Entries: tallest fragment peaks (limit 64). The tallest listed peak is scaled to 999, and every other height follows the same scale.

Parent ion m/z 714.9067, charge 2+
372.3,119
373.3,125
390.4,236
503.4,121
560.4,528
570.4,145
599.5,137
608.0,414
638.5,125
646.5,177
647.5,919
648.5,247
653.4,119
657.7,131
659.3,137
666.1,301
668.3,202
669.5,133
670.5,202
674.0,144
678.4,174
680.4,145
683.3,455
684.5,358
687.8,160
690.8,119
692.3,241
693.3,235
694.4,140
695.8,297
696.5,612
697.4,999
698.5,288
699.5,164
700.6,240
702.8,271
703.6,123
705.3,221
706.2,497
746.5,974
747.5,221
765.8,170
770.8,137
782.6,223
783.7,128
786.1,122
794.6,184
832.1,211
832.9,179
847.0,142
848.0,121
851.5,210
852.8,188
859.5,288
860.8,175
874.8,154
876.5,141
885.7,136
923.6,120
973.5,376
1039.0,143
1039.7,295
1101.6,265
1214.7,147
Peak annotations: y3-H2O at 372.3, y3 at 390.4, y4 at 503.4, y5 at 560.4, b5 at 570.4, y11++ at 608.0, y6 at 647.5, y6 iso1 at 648.5, b6 at 683.3, precursor-H2O++ at 706.2, y7 at 746.5, y7 iso1 at 747.5, b7 at 782.6, b7 iso1 at 783.7, b8-H2O at 851.5, y8 at 859.5, y9 at 973.5, b10 at 1039.7, y10 at 1101.6, y11 at 1214.7
Top candidate: ITLQNIVSGIQDK (secure, 99%)
Monoisotopic mass: 1427.7984 Da; Precursor error: +0.3 ppm

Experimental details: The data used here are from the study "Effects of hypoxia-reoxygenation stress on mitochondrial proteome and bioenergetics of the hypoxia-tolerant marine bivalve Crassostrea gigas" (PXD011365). The biological material was derived from Magallana gigas. Sample conditions: material: gill mitochondria. The proteins underwent trypsin digestion. How were the ions fragmented? By CID. Fragment m/z values are accurate only to about 0.5.